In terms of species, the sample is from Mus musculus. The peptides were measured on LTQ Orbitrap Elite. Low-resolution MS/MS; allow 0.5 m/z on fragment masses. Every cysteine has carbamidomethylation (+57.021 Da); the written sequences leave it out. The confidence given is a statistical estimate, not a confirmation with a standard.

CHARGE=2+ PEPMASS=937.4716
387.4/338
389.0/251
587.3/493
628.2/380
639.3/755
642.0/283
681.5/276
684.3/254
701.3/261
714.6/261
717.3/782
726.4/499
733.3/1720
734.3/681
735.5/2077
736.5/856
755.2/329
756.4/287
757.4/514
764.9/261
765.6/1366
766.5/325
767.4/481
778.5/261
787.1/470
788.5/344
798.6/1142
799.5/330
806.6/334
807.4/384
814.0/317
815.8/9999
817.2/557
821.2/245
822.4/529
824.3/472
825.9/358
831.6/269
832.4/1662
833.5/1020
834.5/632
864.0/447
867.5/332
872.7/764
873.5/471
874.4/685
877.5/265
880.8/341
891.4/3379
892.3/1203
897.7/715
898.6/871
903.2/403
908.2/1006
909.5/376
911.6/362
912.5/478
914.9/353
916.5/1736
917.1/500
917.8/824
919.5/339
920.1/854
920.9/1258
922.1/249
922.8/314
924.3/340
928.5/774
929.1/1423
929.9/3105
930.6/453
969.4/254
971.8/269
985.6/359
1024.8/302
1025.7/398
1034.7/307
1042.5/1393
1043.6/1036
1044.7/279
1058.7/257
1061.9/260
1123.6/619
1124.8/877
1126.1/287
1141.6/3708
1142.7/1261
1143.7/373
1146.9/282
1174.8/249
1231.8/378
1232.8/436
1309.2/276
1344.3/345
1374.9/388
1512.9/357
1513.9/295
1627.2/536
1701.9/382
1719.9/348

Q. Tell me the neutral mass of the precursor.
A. 1872.929 Da, where the mass equals 2 times (m/z − 1.00728).

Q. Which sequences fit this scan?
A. EDVRVTLNDVPCEVTK
P(correct): 0.99
Alternative assignments: none in contention

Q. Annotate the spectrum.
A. y6 733.3, y6 isotope 734.3, y14^2+ 815.8, y7 832.4, y7 isotope 833.5, b8-H2O 909.5, b9 1042.5, b9 isotope 1043.6, b10-H2O 1123.6, b10 1141.6, b10 isotope 1142.7

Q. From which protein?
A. Plexin-B2 (Plxnb2, B2RXS4), residues 929 to 944.

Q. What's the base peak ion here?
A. mz=815.8; ion=y14^2+; description=the last 14 residues (VRVTLNDVPCEVTK), charge 2+

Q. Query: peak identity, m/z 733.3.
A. That peak, m/z 733.3, is y6: the last 6 residues (PCEVTK), charge 1+.

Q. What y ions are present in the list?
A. y6, y7 and y14.